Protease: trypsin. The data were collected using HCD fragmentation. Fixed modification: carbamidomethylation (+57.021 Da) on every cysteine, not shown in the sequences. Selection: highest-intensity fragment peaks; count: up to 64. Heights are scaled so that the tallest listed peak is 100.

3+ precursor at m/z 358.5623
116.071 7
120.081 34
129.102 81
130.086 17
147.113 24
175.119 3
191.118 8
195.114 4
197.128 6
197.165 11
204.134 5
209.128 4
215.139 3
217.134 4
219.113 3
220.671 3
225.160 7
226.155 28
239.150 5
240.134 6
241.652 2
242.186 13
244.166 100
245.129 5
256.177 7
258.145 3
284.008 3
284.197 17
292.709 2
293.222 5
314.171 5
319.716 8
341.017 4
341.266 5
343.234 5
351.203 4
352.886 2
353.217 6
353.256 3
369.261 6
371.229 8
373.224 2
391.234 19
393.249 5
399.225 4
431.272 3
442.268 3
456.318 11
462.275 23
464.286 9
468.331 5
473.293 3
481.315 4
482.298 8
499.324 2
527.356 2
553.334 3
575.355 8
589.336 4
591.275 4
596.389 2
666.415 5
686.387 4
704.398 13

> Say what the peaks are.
[(147.11, "y1"), (244.17, "y2"), (391.23, "y3"), (462.28, "y4"), (575.36, "y5"), (704.40, "y6"), (473.29, "y8²⁺"), (242.19, "b2"), (499.32, "b4"), (464.29, "b8²⁺"), (129.10, "y1-H2O"), (130.09, "y1-NH3"), (226.16, "y2-H2O"), (373.22, "y3-H2O"), (686.39, "y6-H2O"), (225.16, "b2-NH3"), (353.26, "b3-NH3"), (481.32, "b4-H2O"), (482.30, "b4-NH3"), (241.65, "b4-NH3²⁺"), (666.42, "b6-NH3"), (352.89, "precursor-NH3³⁺"), (191.12, "int(AF-CO)"), (217.13, "int(FP-CO)"), (219.11, "int(AF)"), (240.13, "int(KE-H2O)"), (245.13, "int(FP)"), (258.15, "int(KE)"), (314.17, "int(EIA)"), (353.22, "int(LKE-H2O)"), (371.23, "int(LKE)"), (442.27, "int(KEIA)"), (120.08, "Imm-F")]

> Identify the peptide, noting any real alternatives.
KLKEIAFPK 99%

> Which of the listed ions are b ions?
b2, b4 and b8.